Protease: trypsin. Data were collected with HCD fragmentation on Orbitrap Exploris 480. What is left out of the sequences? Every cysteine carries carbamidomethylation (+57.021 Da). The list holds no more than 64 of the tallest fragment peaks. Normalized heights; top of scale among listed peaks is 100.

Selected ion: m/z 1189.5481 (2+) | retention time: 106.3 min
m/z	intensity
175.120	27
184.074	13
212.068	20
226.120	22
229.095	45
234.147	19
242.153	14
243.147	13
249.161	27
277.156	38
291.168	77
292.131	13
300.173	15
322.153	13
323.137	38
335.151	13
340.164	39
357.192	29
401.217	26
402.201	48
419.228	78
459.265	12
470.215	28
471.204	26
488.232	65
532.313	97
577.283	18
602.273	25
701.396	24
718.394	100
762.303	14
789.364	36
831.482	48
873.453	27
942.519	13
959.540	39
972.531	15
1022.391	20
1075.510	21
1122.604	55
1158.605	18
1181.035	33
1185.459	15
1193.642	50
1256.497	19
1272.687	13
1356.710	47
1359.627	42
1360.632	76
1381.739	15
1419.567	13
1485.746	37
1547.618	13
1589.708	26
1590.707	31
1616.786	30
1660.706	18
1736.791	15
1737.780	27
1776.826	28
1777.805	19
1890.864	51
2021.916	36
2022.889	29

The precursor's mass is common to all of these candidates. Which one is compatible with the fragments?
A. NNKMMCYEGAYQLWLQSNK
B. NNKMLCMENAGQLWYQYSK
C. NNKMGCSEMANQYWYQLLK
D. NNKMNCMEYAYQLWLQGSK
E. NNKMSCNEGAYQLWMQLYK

Option: D; peptide: NNKMNCMEYAYQLWLQGSK. For the b and y ions, the match counts are 6 for A, 7 for B, 6 for C, 27 for D and 6 for E.

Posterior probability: 0.99
Identified fragments: 234.147 = y2+, 291.168 = y3+, 419.228 = y4+, 532.313 = y5+, 718.394 = y6+, 831.482 = y7+, 959.540 = y8+, 1122.604 = y9+, 1193.642 = y10+, 1356.710 = y11+, 1485.746 = y12+, 1616.786 = y13+, 1776.826 = y14+, 1890.864 = y15+, 2021.916 = y16+, 1075.510 = y17++, 229.095 = b2+, 357.192 = b3+, 488.232 = b4+, 602.273 = b5+, 762.303 = b6+, 1022.391 = b8+, 1185.459 = b9+, 1256.497 = b10+, 1419.567 = b11+, 1547.618 = b12+, 1660.706 = b13+, 401.217 = y4-H2O+, 402.201 = y4-NH3+, 942.519 = y8-NH3+, 212.068 = b2-NH3+, 340.164 = b3-NH3+, 471.204 = b4-NH3+, 1181.035 = precursor-NH3++, 242.153 = internal QL, 243.147 = internal NK, 292.131 = internal YQ, 300.173 = internal LW